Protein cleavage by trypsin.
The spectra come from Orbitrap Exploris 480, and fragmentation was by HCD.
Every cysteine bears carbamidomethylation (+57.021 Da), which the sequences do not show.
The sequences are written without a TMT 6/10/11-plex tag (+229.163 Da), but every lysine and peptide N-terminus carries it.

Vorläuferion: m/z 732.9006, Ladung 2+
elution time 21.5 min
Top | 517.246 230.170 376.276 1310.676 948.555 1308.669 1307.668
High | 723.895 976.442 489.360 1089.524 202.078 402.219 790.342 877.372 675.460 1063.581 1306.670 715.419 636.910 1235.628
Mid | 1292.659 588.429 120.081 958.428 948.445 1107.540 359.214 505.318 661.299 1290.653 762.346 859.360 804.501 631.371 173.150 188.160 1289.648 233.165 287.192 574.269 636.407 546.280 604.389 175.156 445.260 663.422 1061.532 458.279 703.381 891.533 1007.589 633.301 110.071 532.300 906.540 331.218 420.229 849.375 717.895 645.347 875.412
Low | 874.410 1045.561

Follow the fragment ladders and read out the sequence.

Precursor: m/z 732.9006; charge: 2+; neutral mass: 1463.787 Da.

y-ion series, C-terminus onward, starting at 19.018 (water plus a proton):
y1 376.276: +357.258 = K(+229.16)
y2 489.360: +113.084 = L/I
y3 588.429: +99.069 = V
y4 675.460: +87.031 = S
y5 804.501: +129.041 = E
y6 891.533: +87.032 = S
y7 948.555: +57.022 = G
y8 1063.581: +115.026 = D
Last y -> MH+ (whole peptide): 401.21 = possibly D + G, after taking off the terminal +229.16 (order not shown)

b ladder as read from the N-terminus, with a proton (1.007) as the base:
b1 287.192: +286.185 = G with the terminal +229.16
b2 402.219: +115.027 = a mass that would fit D
b3 517.246: +115.027 = D
b4 574.269: +57.023 = G
b5 661.299: +87.030 = S
b6 790.342: +129.043 = E
b7 877.372: +87.030 = S
b8 976.442: +99.070 = V
b9 1089.524: +113.082 = L/I
MH+ minus water minus the last b ion: 357.26 = K(+229.16)

So far the sequence reads G<115.027>DGSESVLK, with masses in place of the unread parts. Mass does not tell L from I, so L stands for either.

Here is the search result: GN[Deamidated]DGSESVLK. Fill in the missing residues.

N[Deamidated] accounts for the 115.027 gap (calc. 115.027).
Peptide mass: 1463.787 Da (calculated).

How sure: firm
Peak identities: 517.25 b3 | 230.17 cleaved tag | 376.28 y1 | 948.56 y7 | 723.90 parent-H2O 2+ | 976.44 b8 | 489.36 y2 | 1089.52 b9 | 402.22 b2 | 790.34 b6 | 877.37 b7 | 675.46 y4 | 1063.58 y8 | 588.43 y3 | 958.43 b8-H2O | 948.45 a8 | 661.30 b5 | 762.35 a6 | 859.36 b7-H2O | 804.50 y5 | 287.19 b1 | 574.27 b4 | 1061.53 a9 | 891.53 y6 | 633.30 a5 | 532.30 y8 2+ | 849.38 a7